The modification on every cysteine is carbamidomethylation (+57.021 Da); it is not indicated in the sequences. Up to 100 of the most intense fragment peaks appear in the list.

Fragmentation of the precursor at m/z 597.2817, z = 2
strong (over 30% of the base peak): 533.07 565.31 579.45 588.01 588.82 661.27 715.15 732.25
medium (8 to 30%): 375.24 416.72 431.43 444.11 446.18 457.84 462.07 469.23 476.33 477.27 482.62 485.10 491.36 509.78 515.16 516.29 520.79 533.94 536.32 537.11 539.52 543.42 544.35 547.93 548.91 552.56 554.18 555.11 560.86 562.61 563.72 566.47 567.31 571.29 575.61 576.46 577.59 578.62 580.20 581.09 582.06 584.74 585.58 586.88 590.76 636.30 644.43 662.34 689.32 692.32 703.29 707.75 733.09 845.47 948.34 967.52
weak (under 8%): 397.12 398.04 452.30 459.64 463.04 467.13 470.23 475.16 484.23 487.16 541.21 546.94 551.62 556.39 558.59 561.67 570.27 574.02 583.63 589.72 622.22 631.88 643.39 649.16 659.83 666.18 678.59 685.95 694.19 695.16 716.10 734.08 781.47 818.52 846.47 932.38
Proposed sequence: M[Oxidation]GGSLAGASAEAR (99%)
Modifications: oxidation on M1
Molecular formula: C46H80N16O19S
Monoisotopic mass: 1192.5506 Da
Mass error: -1.5 ppm
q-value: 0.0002
Protein match: Dynamin-related GTPase (CHLRE_02g079550v5, A0A2K3E0G2)
Residues: 577-589
Protein's organism: Chlamydomonas reinhardtii
Assignments:
y3+	375.24
y4+	446.18
y7+	661.27
y8+	732.25
y9+	845.47
y10+	932.38
b5+	462.07
b11+	948.34
b5-H2O+	444.11
b6-H2O+ or y5-H2O+	515.16
y5+ or b6+	533.07
precursor-H2O++	588.01
b5+ iso1	463.04
y7+ iso1	662.34
y8+ iso1	733.09

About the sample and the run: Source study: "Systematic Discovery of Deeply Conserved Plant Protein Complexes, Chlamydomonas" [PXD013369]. Species sampled: Chlamydomonas reinhardtii. Conditions of this sample: run type: fraction series; strain: UTEX 2337 (cell wall-less); material: whole cells; extract: nuclear extract (CelLytic PN kit); method: size exclusion fractionation (BioSep-SEC-s4000), Orbitrap Fusion; fraction: 14. The peptides come from proteins digested with trypsin. Fragment m/z values are accurate only to about 0.5.